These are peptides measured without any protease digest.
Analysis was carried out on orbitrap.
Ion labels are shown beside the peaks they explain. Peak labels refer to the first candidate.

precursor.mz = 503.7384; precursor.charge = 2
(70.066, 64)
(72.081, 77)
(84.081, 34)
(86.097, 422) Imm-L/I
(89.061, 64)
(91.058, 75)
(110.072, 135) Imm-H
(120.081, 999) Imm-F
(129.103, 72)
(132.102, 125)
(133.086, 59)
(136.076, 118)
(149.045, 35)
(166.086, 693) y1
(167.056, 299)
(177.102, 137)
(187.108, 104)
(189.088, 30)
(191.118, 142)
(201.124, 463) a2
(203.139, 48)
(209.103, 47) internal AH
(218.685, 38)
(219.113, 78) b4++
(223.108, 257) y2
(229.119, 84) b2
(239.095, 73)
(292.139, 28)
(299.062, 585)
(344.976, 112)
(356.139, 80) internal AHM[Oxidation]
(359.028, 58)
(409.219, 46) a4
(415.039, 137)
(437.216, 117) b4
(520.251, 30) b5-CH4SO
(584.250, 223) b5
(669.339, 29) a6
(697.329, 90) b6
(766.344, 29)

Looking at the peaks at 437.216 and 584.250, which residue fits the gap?
Observed 147.034, residue mass 147.035, matched to methionine (M) with oxidation.

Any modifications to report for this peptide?
Yes. Modification(s): oxidation on M5.

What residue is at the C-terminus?
Phenylalanine, written F.

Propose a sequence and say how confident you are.
DIAHM[Oxidation]ISGF
Confidence in the match: high